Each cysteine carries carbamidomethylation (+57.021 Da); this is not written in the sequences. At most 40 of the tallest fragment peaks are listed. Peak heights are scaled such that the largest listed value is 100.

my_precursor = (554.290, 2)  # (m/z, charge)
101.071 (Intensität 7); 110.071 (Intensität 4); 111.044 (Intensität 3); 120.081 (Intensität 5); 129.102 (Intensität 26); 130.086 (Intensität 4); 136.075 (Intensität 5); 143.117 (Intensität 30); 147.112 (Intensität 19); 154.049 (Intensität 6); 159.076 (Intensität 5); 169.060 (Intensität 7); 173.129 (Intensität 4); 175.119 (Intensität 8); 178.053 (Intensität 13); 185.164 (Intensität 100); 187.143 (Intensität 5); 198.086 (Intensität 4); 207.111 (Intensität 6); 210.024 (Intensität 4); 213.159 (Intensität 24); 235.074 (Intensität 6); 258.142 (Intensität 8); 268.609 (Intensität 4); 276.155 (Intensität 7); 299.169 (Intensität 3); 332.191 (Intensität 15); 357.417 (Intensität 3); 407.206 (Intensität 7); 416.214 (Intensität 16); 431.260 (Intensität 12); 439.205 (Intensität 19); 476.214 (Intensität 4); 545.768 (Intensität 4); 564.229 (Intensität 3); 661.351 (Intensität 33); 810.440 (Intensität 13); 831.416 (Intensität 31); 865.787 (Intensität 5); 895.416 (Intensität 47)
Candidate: LVSM[Oxidation]TEVNAK
Reliability: near certain
PTMs: oxidation on M4
Chemical formula: C46H82N12O17S
Matched intensity: 63%
Bond coverage: 5 of 9
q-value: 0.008
Source protein: Talin-A (talA, P0CE95)
Protein positions: 248-257
Protein's organism: Dictyostelium discoideum
Neutral mass: 1106.565 Da
Order not shown by the fragments: L1-V2, S3-M4, T5-E6, N8-A9
Peak labels: 185.164 [a2], 895.416 [y8], 661.351 [y6], 831.416 [y8-CH4SO], 129.102 [y1-H2O], 213.159 [b2], 147.112 [y1], 439.205 [y8-H2O(2+)], 332.191 [y3], 431.260 [y4], 235.074 [internal SM[Oxidation]], 130.086 [y1-NH3]

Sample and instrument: The study covers Dictyostelium discoideum and Salmonella enterica subsp. enterica serovar Typhimurium str. 14028S. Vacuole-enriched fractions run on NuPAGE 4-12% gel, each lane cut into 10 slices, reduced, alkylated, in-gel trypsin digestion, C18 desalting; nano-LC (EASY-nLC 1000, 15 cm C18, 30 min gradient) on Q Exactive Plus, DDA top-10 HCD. Experimental condition: fraction: gel slice 3. Protease: trypsin. The fragmentation method was HCD.